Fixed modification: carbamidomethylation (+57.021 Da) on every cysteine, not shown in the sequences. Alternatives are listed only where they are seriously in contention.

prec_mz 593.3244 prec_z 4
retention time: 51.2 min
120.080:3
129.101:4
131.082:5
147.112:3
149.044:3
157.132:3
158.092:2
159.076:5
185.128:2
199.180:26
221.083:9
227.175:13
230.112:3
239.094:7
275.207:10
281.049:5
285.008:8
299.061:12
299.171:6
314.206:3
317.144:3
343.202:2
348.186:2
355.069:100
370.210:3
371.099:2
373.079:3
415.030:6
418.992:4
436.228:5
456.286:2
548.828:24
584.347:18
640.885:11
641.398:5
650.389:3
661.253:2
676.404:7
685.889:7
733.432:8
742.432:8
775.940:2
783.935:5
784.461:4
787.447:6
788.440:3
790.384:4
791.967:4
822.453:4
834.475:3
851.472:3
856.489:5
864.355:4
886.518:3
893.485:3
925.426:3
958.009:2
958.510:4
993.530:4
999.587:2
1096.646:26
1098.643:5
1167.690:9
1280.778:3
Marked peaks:
  147.112 y1
  275.207 y2
  650.389 y5
  787.447 y6
  886.518 y7
  999.587 y8
  1096.646 y9
  548.828 y9^2+
  1167.690 y10
  584.347 y10^2+
  1280.778 y11
  640.885 y11^2+
  676.404 y12^2+
  733.432 y13^2+
  834.475 y15^2+
  958.009 y17^2+
  993.530 y18^2+
  227.175 b2
  314.206 b3
  456.286 b5
  129.101 y1-H2O
  199.180 a2
  131.082 int. SA-CO
  157.132 int. AL-CO
  159.076 int. SA
  185.128 int. AL
  230.112 int. SAA
  299.171 int. NAL
  317.144 int. TTN
  370.210 int. NALA
  120.080 imm. F
  958.510 y17^2+ iso1
Top candidate: ILSAASCTTNALAPLVHFLDKK 99%
Modified residues: only the fixed ones
Mass error: -3.9 ppm
Backbone bonds with an ion: 16 of 21
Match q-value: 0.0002
Neutral mass: 2369.268 Da
Residues whose order the peaks leave open: S6-C7, F18-D20

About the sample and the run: The proteins were cleaved with trypsin. MS/MS on LTQ Orbitrap Elite, fragmentation by HCD.